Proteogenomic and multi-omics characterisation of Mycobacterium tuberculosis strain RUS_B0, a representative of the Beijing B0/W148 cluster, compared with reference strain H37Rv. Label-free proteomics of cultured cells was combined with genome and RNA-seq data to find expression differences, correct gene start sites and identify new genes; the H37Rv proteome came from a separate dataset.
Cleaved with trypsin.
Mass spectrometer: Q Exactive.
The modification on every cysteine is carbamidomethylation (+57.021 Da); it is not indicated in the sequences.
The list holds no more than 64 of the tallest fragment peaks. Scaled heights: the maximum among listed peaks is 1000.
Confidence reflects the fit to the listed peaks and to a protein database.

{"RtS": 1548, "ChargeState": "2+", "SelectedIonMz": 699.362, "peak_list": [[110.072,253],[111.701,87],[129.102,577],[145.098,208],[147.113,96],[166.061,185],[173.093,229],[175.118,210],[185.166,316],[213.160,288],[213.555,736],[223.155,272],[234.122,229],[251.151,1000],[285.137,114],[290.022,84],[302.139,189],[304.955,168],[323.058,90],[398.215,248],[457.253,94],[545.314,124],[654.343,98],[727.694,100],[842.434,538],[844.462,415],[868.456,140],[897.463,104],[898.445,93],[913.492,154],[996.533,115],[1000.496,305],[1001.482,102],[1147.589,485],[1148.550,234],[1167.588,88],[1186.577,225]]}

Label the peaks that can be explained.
{"y1": 175.118, "y5": 545.314, "y8": 842.434, "y9": 913.492, "y10": 1000.496, "y11": 1147.589, "b2": 251.151, "b3": 398.215, "a2": 223.155, "imm(H)": 110.072}

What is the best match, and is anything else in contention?
  LHFSAPAEAPTTR (confidence 99%)